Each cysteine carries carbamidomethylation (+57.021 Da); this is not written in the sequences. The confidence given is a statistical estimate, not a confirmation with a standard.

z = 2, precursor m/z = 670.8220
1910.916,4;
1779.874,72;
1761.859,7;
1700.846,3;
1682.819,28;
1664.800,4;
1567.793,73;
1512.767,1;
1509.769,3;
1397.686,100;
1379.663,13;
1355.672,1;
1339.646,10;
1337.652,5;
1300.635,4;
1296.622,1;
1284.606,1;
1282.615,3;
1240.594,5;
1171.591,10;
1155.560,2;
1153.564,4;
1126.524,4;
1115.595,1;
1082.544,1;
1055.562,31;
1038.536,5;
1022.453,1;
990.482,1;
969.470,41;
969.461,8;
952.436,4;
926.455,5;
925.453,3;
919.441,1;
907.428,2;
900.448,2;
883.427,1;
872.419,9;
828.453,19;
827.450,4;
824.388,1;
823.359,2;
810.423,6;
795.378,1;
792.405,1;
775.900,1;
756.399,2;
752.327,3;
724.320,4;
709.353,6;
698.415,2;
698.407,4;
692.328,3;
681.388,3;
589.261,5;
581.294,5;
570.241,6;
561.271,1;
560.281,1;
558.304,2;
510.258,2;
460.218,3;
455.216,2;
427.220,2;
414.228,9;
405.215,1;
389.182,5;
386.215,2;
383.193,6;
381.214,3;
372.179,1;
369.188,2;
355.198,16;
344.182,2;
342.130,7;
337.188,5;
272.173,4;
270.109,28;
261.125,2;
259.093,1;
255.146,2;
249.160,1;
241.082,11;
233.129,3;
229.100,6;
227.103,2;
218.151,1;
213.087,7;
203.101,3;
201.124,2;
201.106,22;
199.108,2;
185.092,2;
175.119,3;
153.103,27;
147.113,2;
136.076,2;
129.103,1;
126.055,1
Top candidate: [+42.0106]-TDLPYQAEYAK (0.90)
Mods: acetylation on the N-terminus
Calculated monoisotopic mass: 1339.6296 Da
Error: -0.1 ppm
Explained intensity: 13%
Backbone bonds with an ion: 9 of 10
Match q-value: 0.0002
Stretches of unproven order: T1-D2
Matched peaks: y8 (969.470), b2-H2O (241.082), y7 (872.419), y6 (709.353), y5 (581.294), y8-NH3 (952.436), y6-NH3 (692.328), y3 (381.214), y2-NH3 (201.124), y4 (510.258), y1 (147.113), Y immonium (136.076), a3 (344.182), b3 (372.179), b2 (259.093), y2 (218.151), y1-H2O (129.103), y9 (1082.544)

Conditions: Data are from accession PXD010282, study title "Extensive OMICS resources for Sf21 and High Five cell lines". Species listed for the study: Spodoptera frugiperda and Trichoplusia ni. Recorded for this sample: strain: High Five; material: cells; extract: tryptic peptides, high pH reversed-phase prefractionated; method: MaxQuant Andromeda peak list, HCD FTMS. The digest was prepared with trypsin. Peaks come from MaxQuant's processed lists, in which most multiply charged fragments are given as 1+.